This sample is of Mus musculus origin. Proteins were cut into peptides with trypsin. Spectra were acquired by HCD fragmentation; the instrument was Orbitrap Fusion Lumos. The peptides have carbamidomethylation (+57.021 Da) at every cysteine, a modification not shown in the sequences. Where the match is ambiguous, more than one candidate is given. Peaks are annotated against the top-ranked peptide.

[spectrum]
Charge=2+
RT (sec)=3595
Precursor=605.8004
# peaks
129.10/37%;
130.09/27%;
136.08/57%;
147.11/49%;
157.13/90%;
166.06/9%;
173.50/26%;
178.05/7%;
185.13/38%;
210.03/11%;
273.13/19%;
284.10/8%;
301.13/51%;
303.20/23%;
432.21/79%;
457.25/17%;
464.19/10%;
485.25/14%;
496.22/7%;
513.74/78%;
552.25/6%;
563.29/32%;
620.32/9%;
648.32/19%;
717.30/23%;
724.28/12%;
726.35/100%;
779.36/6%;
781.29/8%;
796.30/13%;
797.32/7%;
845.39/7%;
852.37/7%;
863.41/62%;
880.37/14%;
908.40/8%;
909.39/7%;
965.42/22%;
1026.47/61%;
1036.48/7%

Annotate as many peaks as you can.
y1-H2O at 129.10, y1-NH3 at 130.09, Imm-Y at 136.08, y1 at 147.11, a2 at 157.13, b2 at 185.13, internal YH-CO at 273.13, internal YH at 301.13, y3 at 303.20, y7++ at 432.21, a4 at 457.25, internal YHY at 464.19, b4 at 485.25, y8++ at 513.74, y5 at 563.29, a5 at 620.32, b5 at 648.32, y6 at 726.35, b6 at 779.36, y7 at 863.41, b7 at 908.40, b8 at 965.42, y8 at 1026.47

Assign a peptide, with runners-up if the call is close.
AIYHYMEGVK
Est. probability: 99%